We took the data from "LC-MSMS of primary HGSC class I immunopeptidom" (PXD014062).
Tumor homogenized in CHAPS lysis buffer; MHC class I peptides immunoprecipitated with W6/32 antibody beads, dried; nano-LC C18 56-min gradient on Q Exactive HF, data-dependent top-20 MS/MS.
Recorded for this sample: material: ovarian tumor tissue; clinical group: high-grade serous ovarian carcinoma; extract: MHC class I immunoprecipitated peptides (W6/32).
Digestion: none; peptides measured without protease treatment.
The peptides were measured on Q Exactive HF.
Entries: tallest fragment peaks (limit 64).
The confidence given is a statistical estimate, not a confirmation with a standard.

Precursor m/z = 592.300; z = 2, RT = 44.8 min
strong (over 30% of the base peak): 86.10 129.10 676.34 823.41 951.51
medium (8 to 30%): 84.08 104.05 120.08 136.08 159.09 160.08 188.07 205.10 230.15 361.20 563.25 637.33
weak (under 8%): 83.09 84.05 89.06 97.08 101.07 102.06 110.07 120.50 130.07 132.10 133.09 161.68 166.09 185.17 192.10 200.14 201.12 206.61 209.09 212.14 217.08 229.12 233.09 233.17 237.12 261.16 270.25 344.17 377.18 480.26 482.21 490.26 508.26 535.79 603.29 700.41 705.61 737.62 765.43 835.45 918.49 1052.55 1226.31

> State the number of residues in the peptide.
Length: 9 residues.

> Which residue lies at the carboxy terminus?
W (tryptophan).

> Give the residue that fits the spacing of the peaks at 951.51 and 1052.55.
Measured gap 101.04 versus residue mass 101.05: a match to threonine (T).

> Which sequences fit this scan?
MTKFLSDRW, probability 0.99

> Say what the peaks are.
y1 = 205.10 | y4 = 563.25 | y5 = 676.34 | y7 = 951.51 | y8 = 1052.55 | b2 = 233.09 | b3 = 361.20 | b4 = 508.26 | b7 = 823.41 | b8++ = 490.26 | y2-NH3 = 344.17 | LS internal = 201.12 | TK-H2O internal = 212.14 | TK internal = 230.15 | FL-CO internal = 233.17 | FL internal = 261.16 | immonium K-NH3 = 84.08 | immonium L/I = 86.10 | immonium M = 104.05 | immonium F = 120.08 | immonium W = 159.09

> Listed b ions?
b2, b3, b4, b7 and b8.

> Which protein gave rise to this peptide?
Cystathionine beta-synthase (CBS, P35520), residues 382 to 390.

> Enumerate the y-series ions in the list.
y1, y4, y5, y7 and y8.

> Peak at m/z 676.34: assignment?
m/z 676.34 is identified as y5, representing the last 5 residues (LSDRW), charge 1+.